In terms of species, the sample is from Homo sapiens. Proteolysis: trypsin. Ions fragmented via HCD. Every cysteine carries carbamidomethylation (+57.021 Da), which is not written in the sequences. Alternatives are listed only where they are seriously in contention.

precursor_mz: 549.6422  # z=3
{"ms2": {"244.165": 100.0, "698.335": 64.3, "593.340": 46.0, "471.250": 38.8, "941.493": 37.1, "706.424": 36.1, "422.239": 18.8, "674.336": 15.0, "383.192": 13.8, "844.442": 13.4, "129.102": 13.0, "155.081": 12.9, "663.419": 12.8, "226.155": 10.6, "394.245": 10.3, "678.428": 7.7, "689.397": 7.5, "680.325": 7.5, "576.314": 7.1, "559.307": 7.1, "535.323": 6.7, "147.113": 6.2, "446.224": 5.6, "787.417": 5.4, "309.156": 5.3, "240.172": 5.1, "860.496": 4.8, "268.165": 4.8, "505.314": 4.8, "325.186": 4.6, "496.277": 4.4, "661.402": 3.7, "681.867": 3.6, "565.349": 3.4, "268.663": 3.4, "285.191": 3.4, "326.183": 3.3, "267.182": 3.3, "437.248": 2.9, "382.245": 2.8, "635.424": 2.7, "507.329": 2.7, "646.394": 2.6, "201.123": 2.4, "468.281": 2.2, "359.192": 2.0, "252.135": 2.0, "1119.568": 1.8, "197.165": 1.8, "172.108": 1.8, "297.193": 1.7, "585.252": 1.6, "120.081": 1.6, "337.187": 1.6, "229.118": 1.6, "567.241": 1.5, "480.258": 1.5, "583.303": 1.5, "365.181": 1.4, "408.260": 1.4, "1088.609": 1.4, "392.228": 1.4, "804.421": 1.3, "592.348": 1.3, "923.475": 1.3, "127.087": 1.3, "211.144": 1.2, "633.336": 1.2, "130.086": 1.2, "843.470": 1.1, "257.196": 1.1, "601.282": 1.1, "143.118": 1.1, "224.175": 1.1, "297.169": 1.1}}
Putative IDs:
1. [Carbamyl]-KLPPGGLPGIDLSDPK, probability 50%
2. [Carbamyl]-KLPPGGIPGIDLSDPK, probability 50%
Fragment matches, taking the likeliest candidate: y1 +K at 147.11; y2 +P at 244.17; y3 +D at 359.19; y4 +S at 446.22; y5 +L at 559.31; y6 +D at 674.34; y7 +I at 787.42; y8 +G at 844.44; y9 +P at 941.49; y9++ at 471.25; y13++ at 633.34; y14++ +P at 681.87; b1 +[Carbamyl]-K at 172.11; b2 +L at 285.19; b3 +P at 382.25; b5++ +PG at 268.66; b6 +G at 593.34; b7 +L at 706.42; b9 +PG at 860.50; b11 +ID at 1088.61; y1-H2O at 129.10; y1-NH3 at 130.09; y2-H2O at 226.16; y9-H2O at 923.48; b2-H2O at 267.18; b2-NH3 at 268.17; b6-NH3 at 576.31; b7-NH3 at 689.40; b9-NH3 at 843.47; b9-NH3++ at 422.24; b12-H2O++ at 592.35; a2 at 257.20; a6 at 565.35; a7 at 678.43; int PG-CO at 127.09; int PG at 155.08; int LS at 201.12; int LP at 211.14; int ID at 229.12; int PPG at 252.14; int PPGG at 309.16; int PGGL at 325.19; int PGID at 383.19; int PGIDL at 496.28